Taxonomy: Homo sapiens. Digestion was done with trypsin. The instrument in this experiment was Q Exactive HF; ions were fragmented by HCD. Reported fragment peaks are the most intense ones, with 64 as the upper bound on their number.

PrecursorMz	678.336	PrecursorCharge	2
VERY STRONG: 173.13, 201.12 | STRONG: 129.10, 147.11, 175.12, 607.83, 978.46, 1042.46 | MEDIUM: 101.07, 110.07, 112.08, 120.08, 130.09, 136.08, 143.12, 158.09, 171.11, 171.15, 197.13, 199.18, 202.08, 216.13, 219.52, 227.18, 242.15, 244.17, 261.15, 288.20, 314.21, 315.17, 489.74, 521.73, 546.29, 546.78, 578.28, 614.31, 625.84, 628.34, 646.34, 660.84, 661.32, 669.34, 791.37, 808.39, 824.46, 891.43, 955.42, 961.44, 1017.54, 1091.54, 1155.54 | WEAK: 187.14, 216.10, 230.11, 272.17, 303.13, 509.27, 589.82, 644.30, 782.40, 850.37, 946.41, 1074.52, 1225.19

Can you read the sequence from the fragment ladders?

The precursor at m/z 678.336 with charge 2+ has a neutral mass of 1354.657 Da.

y ladder (C-terminus first), start = water + proton (19.018):
y1 147.11: +128.09 = K
y2 261.15: +114.04 = N
y4 546.29: +285.14 = possibly E + R, or V + W
y5 661.32: +115.03 = D
y6 808.39: +147.07 = F
y7 955.42: +147.03 = M(+15.99)
y8 1042.46: +87.04 = S
y9 1155.54: +113.08 = L/I
Last y -> MH+ (whole peptide): 200.12 = possibly L/I + S, or T + V

b ions, from the N-terminus, starting at a proton (1.007):
b2 201.12: +200.11 = possibly L/I + S, or T + V
b3 314.21: +113.09 = L/I

Reading, N- to C-terminus: [200.11]LSM[Oxidation]FD[285.14]NK (unresolved stretches are given as masses). Leu and Ile weigh the same, so both are written L.

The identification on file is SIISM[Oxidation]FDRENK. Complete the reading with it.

Gap 200.11 -> SI (200.116)
Gap 285.14 -> RE (285.144)
Its calculated mass is 1354.655 Da, and the precursor gives 1354.657.

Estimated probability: 0.99
Identified fragments: 173.13: a2 | 201.12: b2 | 129.10: y1-H2O | 978.46: y8-CH4SO | 1042.46: y8 | 147.11: y1 | 1091.54: y9-CH4SO | 646.34: precursor-CH4SO++ | 199.18: II-CO internal | 120.08: imm F | 955.42: y7 | 808.39: y6 | 578.28: y9++ | 546.29: y4 | 1155.54: y9 | 130.09: y1-NH3 | 227.18: II internal | 891.43: y7-CH4SO | 314.21: b3 | 521.73: y8++ | 661.32: y5 | 261.15: y2 | 489.74: y8-CH4SO++ | 669.34: precursor-H2O++ | 791.37: y6-NH3 | 644.30: y5-NH3